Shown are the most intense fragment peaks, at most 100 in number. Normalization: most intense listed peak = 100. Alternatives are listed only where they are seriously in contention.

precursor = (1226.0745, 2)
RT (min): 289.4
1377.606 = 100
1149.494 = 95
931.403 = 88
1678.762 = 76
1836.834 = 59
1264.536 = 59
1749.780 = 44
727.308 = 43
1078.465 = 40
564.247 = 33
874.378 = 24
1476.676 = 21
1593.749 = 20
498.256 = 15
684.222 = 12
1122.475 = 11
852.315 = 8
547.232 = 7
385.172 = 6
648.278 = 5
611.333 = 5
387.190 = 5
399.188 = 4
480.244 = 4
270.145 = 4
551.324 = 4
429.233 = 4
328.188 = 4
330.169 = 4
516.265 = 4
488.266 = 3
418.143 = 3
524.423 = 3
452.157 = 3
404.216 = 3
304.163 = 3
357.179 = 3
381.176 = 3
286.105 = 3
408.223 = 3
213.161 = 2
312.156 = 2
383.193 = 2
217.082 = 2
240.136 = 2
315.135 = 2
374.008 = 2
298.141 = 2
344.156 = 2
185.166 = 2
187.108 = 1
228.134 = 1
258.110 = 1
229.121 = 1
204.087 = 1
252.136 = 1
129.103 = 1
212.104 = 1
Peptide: VLDTSVSASDVLDAFGFYC[Carbamidomethyl]QEK (high, 99%)
Modifications: carbamidomethylation on C19; Formula: C108H163N25O38S; Monoisotopic mass: 2450.1312 Da; Precursor error: +1.3 ppm; Share of listed intensity explained: 85%; Bonds covered: 17 of 21; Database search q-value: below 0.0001; Source protein: Eukaryotic translation initiation factor 5,putative (BN1205_104450, B9QJT4); Protein's organism: Toxoplasma gondii
Fragment annotation:
1377.606 → y11+
1149.494 → y9+
931.403 → y7+
1678.762 → y14+
1836.834 → y16+
1264.536 → y10+
1749.780 → y15+
727.308 → y5+
1078.465 → y8+
564.247 → y4+
874.378 → y6+
1476.676 → y12+
498.256 → b5-H2O+
387.190 → y3-NH3+
429.233 → b4+
328.188 → b3+
330.169 → internal LDT
516.265 → b5+
418.143 → internal C[Carbamidomethyl]QE
404.216 → y3+
213.161 → b2+
312.156 → internal LDT-H2O
217.082 → internal DT
185.166 → a2+
187.108 → internal SV
258.110 → internal QE
229.121 → internal LD
129.103 → y1-H2O+

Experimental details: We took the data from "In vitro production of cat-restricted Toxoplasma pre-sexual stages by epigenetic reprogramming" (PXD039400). The study covers Homo sapiens and Toxoplasma gondii RH. The digest was prepared with trypsin. Analysis was carried out on Q Exactive HF.